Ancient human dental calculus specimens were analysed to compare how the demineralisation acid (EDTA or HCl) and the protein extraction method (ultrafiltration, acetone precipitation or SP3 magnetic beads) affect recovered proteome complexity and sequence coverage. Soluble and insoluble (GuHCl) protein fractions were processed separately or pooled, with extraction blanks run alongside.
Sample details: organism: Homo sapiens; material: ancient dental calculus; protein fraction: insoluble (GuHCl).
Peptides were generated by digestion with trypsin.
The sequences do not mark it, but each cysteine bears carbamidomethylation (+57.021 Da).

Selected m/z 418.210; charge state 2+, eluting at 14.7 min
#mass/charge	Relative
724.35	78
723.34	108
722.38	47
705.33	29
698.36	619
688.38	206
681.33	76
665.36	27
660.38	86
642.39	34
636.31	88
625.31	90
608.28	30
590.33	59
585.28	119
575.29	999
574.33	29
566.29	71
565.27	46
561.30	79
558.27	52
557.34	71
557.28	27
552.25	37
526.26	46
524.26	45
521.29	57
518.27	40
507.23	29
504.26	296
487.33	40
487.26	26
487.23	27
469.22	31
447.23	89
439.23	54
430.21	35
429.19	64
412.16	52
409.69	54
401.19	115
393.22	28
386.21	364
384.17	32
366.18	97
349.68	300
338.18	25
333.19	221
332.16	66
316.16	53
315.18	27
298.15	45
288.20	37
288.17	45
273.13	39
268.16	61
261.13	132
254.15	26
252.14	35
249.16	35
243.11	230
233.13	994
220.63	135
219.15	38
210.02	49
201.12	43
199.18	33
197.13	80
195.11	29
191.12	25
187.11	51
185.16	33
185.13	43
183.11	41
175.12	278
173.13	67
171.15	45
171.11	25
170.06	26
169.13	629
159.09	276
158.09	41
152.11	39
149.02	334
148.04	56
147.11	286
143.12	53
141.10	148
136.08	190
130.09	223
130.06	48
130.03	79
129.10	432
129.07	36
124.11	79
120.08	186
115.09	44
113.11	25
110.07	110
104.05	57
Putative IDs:
  M[Oxidation]IAGNWK, high
Molecular formula: C37H58N10O10S; Explained intensity: 47%; Cleavages seen: 6 of 6; Neutral mass: 834.405 Da; Order not shown by the fragments: none
Fragment matches: 104.05 = immonium M; 129.10 = y1-H2O; 130.09 = y1-NH3; 147.11 = y1; 159.09 = immonium W; 197.13 = b2-CH4SO; 233.13 = a2; 243.11 = internal AGN; 261.13 = b2; 268.16 = b3-CH4SO; 315.18 = y2-H2O; 316.16 = y2-NH3; 332.16 = b3; 333.19 = y2; 386.21 = p-CH4SO(2+); 409.69 = p-NH3(2+); 429.19 = internal AGNW; 430.21 = y3-NH3; 439.23 = b5-CH4SO; 447.23 = y3; 487.23 = y4-NH3; 504.26 = y4; 558.27 = y5-NH3; 575.29 = y5; 625.31 = b6-CH4SO; 688.38 = y6